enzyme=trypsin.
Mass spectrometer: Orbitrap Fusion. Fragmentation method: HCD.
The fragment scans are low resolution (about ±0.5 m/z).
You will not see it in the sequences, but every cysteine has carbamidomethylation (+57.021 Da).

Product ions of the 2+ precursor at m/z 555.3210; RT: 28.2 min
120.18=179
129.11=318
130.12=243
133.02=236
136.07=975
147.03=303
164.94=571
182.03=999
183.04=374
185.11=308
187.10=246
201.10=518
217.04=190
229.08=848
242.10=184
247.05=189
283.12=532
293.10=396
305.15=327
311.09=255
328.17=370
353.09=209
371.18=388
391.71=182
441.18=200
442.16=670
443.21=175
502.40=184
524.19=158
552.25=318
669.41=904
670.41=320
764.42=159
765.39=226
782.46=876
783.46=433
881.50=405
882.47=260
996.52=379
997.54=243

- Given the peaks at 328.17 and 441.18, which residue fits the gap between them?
  Observed 113.01, residue mass 113.08, matched to leucine or isoleucine (L/I).

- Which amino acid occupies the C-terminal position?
  K, lysine.

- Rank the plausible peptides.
  LDVINLHGTK, probability 0.99

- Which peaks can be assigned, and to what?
  129.11: y(1)-H2O+; 147.03: y(1)+; 201.10: a(2)+; 229.08: b(2)+; 305.15: y(3)+; 328.17: b(3)+; 391.71: y(7)++; 441.18: b(4)+; 442.16: y(4)+; 443.21: y(4)+ iso1; 669.41: y(6)+; 670.41: y(6)+ iso1; 764.42: y(7)-H2O+; 765.39: y(7)-NH3+; 782.46: y(7)+; 783.46: y(7)+ iso1; 881.50: y(8)+; 882.47: y(8)+ iso1; 996.52: y(9)+; 997.54: y(9)+ iso1

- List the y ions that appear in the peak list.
  y1, y3, y4, y6, y7, y8 and y9.

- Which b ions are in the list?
  b2, b3 and b4.

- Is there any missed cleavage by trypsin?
  No.

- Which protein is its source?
  Dipeptidyl peptidase 4 (DPP4, P22411), residues 514 to 523; number of other genes with the same peptide: 16.